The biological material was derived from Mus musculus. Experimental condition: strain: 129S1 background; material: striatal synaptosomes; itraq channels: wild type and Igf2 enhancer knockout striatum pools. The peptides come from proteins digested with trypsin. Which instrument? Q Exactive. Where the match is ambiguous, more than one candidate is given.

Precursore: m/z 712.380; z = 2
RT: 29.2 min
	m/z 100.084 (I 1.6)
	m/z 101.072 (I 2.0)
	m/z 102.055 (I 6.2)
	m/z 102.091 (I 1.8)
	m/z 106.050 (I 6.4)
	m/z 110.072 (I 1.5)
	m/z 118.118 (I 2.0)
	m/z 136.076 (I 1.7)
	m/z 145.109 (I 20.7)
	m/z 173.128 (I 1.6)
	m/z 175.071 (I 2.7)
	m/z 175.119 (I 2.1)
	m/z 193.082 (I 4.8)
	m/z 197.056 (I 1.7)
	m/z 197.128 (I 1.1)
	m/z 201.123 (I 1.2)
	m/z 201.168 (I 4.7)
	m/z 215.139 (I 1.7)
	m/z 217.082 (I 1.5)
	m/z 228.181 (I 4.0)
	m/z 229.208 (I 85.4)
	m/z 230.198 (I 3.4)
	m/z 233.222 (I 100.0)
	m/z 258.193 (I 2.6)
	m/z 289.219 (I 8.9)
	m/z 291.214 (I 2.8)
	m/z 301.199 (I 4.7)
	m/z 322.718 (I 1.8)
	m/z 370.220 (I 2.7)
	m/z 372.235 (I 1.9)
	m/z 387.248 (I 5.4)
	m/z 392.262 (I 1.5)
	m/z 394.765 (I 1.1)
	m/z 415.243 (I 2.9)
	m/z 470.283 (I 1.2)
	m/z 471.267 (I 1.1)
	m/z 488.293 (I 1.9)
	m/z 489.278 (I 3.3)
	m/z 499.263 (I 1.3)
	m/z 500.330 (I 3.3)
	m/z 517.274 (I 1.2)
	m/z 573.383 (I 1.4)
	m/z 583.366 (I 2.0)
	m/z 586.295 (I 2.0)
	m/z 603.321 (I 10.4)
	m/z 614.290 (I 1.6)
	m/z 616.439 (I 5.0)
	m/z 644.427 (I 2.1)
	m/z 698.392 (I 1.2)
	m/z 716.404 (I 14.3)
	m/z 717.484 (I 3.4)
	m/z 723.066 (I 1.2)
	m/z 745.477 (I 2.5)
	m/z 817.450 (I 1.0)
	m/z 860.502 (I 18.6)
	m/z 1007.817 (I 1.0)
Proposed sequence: [iTRAQ4plex]-LNK[iTRAQ4plex]TDEEISS
How sure: 90%
Modifications: an iTRAQ 4-plex tag on the N-terminus and an iTRAQ 4-plex tag on K3
Elemental formula: C54[13C]6H102N14[15N]2O23
Explained intensity: 21%
Bonds covered: 7 of 9
Residues whose order the peaks leave open: E6-I8
Fragment ions: immonium E at 102.055; y1 at 106.050; whole tag at 145.109; y2-H2O at 175.071; y2 at 193.082; a1 at 230.198; b1 at 258.193; b2 at 372.235; a3 at 616.439; b3 at 644.427; a4 at 717.484; b4 at 745.477; b5 at 860.502